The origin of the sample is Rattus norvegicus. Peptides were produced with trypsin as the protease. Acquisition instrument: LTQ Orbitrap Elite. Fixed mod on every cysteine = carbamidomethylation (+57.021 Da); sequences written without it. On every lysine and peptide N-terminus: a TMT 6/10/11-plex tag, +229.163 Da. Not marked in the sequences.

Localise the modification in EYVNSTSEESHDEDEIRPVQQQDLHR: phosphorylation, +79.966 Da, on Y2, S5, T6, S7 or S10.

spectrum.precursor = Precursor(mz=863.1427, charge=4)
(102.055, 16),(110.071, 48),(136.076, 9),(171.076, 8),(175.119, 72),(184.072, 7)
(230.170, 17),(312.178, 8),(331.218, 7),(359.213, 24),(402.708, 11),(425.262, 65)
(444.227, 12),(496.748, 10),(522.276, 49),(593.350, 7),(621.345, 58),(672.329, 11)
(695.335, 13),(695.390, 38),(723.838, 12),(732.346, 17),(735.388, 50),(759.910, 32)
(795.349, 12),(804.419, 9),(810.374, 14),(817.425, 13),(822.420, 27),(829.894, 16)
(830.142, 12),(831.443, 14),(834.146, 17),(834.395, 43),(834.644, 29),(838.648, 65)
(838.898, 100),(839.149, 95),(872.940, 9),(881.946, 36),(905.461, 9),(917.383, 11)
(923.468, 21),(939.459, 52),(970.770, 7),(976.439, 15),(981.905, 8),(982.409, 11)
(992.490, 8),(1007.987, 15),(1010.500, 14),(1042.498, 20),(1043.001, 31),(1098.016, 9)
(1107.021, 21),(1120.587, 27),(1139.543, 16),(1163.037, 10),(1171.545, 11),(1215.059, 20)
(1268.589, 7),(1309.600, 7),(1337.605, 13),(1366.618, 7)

Putting the modification on S10 matches b7 at 1010.500, b8 at 1139.543 and b9 at 1268.589; putting it on S7 does not. The fragment evidence, b6 at 923.468, b7 at 1010.500 and b8 at 1139.543, agrees with S10 but not with T6. With the modification on S10 there is a fit to b5 at 822.420, b6 at 923.468 and b8 at 1139.543; with it on S5 there is not. The peptide is EYVNSTSEES[Phospho]HDEDEIRPVQQQDLHR, with the modification on S10.

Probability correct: 99%
Fragment matches: {"175.119": "y1", "312.178": "y2", "425.262": "y3", "1120.587": "y9", "695.390": "y11(2+)", "759.910": "y12(2+)", "817.425": "y13(2+)", "881.946": "y14(2+)", "939.459": "y15(2+)", "1007.987": "y16(2+)", "672.329": "y16(3+)", "359.213": "b1", "522.276": "b2", "621.345": "b3", "735.388": "b4", "822.420": "b5", "923.468": "b6", "1010.500": "b7", "1139.543": "b8", "1268.589": "b9", "872.940": "y14-H2O(2+)", "1042.498": "y17-H3PO4(2+)", "1107.021": "y18-H3PO4(2+)", "1171.545": "y19-H3PO4(2+)", "1215.059": "y20-H3PO4(2+)", "905.461": "b6-H2O", "992.490": "b7-H2O", "1337.605": "b10-H3PO4", "795.349": "b12-H3PO4(2+)", "917.383": "b14-H3PO4(2+)", "981.905": "b15-H3PO4(2+)", "331.218": "a1", "593.350": "a3", "838.648": "precursor-H3PO4(4+)", "102.055": "Imm-E", "110.071": "Imm-H", "136.076": "Imm-Y", "230.170": "tag ion", "838.898": "precursor-H3PO4(4+) isotope", "839.149": "precursor-H3PO4(4+) 2nd isotope", "982.409": "b15-H3PO4(2+) isotope", "1043.001": "y17-H3PO4(2+) isotope"}